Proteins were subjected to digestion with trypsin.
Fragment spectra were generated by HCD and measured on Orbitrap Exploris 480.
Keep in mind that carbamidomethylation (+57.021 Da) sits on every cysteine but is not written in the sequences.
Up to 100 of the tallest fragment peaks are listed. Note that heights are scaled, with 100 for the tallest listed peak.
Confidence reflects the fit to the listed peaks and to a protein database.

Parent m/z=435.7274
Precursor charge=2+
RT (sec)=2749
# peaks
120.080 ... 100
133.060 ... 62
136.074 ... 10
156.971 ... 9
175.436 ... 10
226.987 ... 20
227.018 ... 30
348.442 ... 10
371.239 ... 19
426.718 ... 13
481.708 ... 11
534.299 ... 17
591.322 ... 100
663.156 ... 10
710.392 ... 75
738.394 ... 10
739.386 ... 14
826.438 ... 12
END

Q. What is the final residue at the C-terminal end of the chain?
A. Glycine [G].

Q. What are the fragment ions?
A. 133.06 y2 +GG, 371.24 b3 +RTL, 534.30 b4 +Y, 591.32 b5 +G, 738.39 b6 +F, 710.39 a6, 426.72 precursor-H2O^2, 120.08 Imm-F, 136.07 Imm-Y

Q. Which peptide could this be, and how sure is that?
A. RTLYGFGG [98%]

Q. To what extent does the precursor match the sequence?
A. Calculated m/z 435.7271 implies an error of +0.8 ppm.

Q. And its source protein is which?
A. Histone H4 (H4C1, P62805), residues 96 to 103.

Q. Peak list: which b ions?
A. b3, b4, b5 and b6.